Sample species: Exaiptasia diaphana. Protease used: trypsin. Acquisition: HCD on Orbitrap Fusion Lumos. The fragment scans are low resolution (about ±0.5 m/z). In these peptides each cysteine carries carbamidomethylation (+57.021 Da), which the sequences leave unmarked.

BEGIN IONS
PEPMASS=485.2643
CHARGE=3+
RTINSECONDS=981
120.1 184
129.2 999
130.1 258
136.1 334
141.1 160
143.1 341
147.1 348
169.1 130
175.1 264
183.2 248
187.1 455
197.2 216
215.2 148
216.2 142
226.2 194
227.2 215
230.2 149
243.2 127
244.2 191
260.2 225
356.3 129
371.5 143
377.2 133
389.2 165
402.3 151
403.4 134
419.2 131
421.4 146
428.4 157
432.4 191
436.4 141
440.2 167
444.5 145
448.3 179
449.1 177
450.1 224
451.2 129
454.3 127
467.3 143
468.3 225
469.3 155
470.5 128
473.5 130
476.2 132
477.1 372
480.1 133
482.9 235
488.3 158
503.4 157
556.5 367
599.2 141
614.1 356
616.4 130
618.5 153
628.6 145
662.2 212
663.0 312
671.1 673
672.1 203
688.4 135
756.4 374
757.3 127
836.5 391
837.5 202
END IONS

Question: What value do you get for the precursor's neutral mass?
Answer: First m/z − 1.00728, then × 3: 1452.771 Da.

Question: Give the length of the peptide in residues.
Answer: The peptide has 12 residues.

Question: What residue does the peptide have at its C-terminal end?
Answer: Lysine, i.e. K.

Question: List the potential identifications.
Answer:
  LNDFKGYQVNKK (confidence 0.99)

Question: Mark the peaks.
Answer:
  120.1 immonium F
  129.2 y1-H2O
  136.1 immonium Y
  147.1 y1
  389.2 y3
  482.9 y8++
  488.3 y4
  556.5 y9++
  614.1 y10++
  616.4 y5
  618.5 b5
  671.1 y11++
  836.5 y7
  837.5 y7 isotope

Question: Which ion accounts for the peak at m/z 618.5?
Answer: m/z 618.5 corresponds to b5, i.e. the first 5 residues (LNDFK), charge 1+.

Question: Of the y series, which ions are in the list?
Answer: y1, y3, y4, y5, y7, y8, y9, y10 and y11.

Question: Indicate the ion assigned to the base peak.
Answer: The peak at m/z 129.2 comes from y1-H2O, that is, the last residue (K), charge 1+ after loss of water.